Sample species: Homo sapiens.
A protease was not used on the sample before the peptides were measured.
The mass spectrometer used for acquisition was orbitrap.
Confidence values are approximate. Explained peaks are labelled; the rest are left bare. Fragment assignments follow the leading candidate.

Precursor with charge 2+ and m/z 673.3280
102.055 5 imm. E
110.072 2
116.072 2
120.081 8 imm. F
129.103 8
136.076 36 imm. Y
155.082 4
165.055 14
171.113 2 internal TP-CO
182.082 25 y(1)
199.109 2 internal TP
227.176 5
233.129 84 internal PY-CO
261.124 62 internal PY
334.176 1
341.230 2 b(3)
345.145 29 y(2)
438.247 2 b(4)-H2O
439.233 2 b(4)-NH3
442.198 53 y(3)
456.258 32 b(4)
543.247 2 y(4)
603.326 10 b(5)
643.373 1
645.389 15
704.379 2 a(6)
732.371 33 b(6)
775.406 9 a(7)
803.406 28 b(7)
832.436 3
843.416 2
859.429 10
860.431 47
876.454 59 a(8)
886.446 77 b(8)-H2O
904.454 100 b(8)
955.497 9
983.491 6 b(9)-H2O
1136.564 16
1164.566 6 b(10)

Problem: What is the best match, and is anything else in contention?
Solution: RALDFEATPYY
Confidence in the match: firm
Other contenders: n/a